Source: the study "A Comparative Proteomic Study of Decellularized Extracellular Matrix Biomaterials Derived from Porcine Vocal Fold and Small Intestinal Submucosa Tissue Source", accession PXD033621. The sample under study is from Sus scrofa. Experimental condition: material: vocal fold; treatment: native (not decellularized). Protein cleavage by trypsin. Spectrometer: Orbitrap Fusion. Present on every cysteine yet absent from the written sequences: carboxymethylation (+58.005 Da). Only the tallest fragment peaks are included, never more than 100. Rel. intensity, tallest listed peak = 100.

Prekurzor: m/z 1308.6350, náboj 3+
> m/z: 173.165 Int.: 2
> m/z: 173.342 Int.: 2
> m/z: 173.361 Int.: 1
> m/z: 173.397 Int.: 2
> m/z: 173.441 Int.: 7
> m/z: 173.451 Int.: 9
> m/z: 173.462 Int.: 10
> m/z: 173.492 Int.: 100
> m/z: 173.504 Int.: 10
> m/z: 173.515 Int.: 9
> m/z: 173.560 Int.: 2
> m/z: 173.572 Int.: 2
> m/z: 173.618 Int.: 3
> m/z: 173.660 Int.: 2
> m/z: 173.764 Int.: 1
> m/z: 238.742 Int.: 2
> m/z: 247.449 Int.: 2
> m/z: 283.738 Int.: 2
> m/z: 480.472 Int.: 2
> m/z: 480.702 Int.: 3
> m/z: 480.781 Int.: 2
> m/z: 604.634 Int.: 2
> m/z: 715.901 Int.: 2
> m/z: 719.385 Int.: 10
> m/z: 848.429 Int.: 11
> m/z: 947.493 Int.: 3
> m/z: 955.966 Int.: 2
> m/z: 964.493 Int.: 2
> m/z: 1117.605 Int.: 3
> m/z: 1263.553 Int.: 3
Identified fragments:
| m/z | ion |
|---|---|
| 719.385 | y6 |
| 848.429 | y7 +E |
| 947.493 | y8 +V |
| 1117.605 | y10 +GL |
| 964.493 | y18++ |
| 1263.553 | b13 |
| 955.966 | y18-NH3++ |
Match: ALCGFTEAAAQAAYLVGVSDPNSQAGQQGLVEPTQFAR 0.60
Observed mass: 3922.883 Da